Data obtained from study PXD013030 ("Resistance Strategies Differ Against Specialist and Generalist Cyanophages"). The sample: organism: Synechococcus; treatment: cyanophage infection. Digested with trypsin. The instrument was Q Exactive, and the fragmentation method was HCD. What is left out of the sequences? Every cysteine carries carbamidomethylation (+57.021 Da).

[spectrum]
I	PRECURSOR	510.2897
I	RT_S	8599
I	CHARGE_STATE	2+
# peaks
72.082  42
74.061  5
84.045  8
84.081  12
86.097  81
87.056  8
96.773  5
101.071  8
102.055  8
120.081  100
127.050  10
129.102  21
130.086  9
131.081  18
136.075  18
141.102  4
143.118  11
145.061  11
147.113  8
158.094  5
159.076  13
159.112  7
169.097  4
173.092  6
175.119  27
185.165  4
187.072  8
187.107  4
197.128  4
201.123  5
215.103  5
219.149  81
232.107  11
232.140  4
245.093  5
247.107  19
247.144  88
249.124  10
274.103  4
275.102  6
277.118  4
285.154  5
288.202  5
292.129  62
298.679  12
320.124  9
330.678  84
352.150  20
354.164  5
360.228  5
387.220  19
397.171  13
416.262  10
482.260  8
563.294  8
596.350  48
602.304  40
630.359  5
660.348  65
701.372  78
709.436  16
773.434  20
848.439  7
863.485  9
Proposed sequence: FVLPM[+15.9949]AIGR (prob. 99%)
Modifications: oxidation on M5
Theoretical neutral mass: 1018.5634 Da
Precursor error: +1.4 ppm
Backbone bonds with an ion: 6 of 8
Observed mass: 1018.565 Da
Assignments: immonium V (72.082) | immonium L/I (86.097) | immonium F (120.081) | y1-NH3 (158.094) | y1 (175.119) | a2 (219.149) | y2 (232.140) | b2 (247.144) | y6-CH4SO²⁺ (298.679) | y6²⁺ (330.678) | b3 (360.228) | y7²⁺ (387.220) | y4 (416.262) | y5 (563.294) | y6-CH4SO (596.350) | y6 (660.348) | y7-CH4SO (709.436) | y7 (773.434)